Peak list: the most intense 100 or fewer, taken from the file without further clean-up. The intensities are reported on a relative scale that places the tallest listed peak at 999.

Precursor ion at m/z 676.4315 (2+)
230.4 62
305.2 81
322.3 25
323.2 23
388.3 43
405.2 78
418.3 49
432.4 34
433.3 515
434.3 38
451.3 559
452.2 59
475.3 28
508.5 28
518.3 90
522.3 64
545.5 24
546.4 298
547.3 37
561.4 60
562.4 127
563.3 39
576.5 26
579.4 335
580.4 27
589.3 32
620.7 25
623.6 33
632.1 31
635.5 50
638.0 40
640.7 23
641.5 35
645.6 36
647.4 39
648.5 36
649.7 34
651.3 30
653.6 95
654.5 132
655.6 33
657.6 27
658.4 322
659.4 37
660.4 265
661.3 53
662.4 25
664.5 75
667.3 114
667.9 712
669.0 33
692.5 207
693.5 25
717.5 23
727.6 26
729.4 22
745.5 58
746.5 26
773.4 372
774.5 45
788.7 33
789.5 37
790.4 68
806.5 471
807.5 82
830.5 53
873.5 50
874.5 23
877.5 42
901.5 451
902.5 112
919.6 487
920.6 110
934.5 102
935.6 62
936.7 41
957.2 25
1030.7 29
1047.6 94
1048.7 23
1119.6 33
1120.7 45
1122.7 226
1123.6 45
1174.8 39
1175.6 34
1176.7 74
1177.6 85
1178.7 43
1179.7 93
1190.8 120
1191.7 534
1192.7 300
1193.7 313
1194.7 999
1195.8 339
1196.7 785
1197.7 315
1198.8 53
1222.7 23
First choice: (tmtpro)-LGNQLAK(tmtpro)
Chance of being right: 0.90
Molecular formula: C48[13C]14H108N12[15N]4O16
Monoisotopic mass: 1350.8480 Da
Share of listed intensity explained: 23%
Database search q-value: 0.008
From protein: Presequence protease, mitochondrial (PITRM1, Q5JRX3)
Protein positions: 467-473
Taxon: Homo sapiens
Fragment ions: 418.3: b1; 433.3: y1-H2O; 451.3: y1; 452.2: y1 isotope; 475.3: b2; 522.3: y2; 561.4: a3; 589.3: b3; 635.5: y3; 667.9: p-H2O^2+; 717.5: b4; 830.5: b5; 877.5: y5; 901.5: b6; 902.5: b6 isotope; 934.5: y6; 935.6: y6 isotope

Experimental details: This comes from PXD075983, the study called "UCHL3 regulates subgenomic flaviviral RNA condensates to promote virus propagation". Organism: Homo sapiens. Recorded for this sample: strain: HEK293; material: streptavidin pulldown of cell lysate; extract: biotinylated proteins (BASU proximity labelling, streptavidin enrichment); mixed conditions: ZIKV sfRNA-BoxB or control RNA motif, Zika virus or mock infection. The proteins underwent trypsin digestion. For these measurements the instrument was Q Exactive HF and fragmentation was done by CID. Fragment m/z values are accurate only to about 0.5.